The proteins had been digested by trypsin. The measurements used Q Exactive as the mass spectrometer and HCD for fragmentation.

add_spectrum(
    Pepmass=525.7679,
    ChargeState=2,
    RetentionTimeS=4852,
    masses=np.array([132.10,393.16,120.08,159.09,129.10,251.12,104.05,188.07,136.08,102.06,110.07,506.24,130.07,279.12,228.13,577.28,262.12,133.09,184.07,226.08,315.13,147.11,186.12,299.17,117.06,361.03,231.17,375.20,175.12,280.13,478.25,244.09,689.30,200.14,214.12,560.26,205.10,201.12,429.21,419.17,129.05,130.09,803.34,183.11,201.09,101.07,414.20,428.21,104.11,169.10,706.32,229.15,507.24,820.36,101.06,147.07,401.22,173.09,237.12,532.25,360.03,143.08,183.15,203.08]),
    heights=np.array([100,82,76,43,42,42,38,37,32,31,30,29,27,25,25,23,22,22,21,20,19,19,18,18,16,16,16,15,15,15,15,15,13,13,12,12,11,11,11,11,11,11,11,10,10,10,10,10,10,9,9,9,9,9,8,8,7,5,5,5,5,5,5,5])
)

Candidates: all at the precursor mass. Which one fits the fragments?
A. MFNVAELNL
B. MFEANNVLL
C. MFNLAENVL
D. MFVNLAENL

MFNLAENVL, option C. Matched b and y fragment ions: 3 for A, 2 for B, 8 for C and 2 for D.

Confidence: 99%
Interpreted peaks:
102.06: E immonium
104.05: M immonium
120.08: F immonium
132.10: y1
231.17: y2
251.12: a2
279.12: b2
299.17: int. NLA
315.13: int. AEN
375.20: int. FNL
393.16: b3
414.20: int. AENV
428.21: int. NLAE
478.25: a4
506.24: b4
560.26: b5-NH3
577.28: b5
689.30: b6-NH3
706.32: b6
803.34: b7-NH3
820.36: b7